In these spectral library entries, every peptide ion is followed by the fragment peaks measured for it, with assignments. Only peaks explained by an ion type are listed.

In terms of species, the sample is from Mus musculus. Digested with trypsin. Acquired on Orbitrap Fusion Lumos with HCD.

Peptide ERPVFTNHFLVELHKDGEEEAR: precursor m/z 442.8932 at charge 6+
110.071 : 28 <H immonium> | 112.087 : 7 <R-NH3 immonium> | 120.081 : 100 <F immonium> | 175.119 : 16 <y1> | 197.128 : 7 <PV internal> | 246.156 : 27 <y2> | 268.140 : 48 <b2-H2O> | 269.124 : 10 <b2-NH3> |
286.151 : 27 <b2> | 365.195 : 22 <b3-H2O> | 375.197 : 16 <y3> | 454.281 : 8 <a4> | 464.264 : 31 <b4-H2O> | 482.275 : 15 <b4> | 500.228 : 11 <FTNH internal> | 504.245 : 15 <y4> |
535.747 : 35 <y9++> | 647.809 : 16 <y11-H2O++> | 656.812 : 18 <y11++> | 690.314 : 14 <y6> | 697.347 : 11 <y12-H2O++> | 706.350 : 12 <y12++> | 805.330 : 34 <y7> | 827.914 : 12 <y14-NH3++> |
933.427 : 22 <y8>
Match probability: 99%

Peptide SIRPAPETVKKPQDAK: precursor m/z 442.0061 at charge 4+
129.103 : 52 <y1-H2O> | 130.086 : 13 <y1-NH3> | 147.114 : 40 <y1> | 173.129 : 35 <a2> | 201.125 : 23 <b2> | 218.151 : 23 <y2> | 263.161 : 13 <b5++> | 311.689 : 13 <b6++> |
338.872 : 15 <y9+++> | 414.237 : 19 <y11+++> | 437.504 : 9 <p-H2O++++> | 437.753 : 13 <p-NH3++++> | 457.279 : 8 <y8++> | 497.320 : 15 <a5> | 507.805 : 28 <y9++> | 522.301 : 8 <y14+++> |
525.317 : 100 <b5> | 558.288 : 36 <y5> | 563.320 : 15 <y10-H2O++> | 572.327 : 15 <y10++> | 620.853 : 10 <y11++> | 686.388 : 14 <y6> | 751.409 : 20 <b7> | 852.460 : 8 <b8>
Match probability: 99%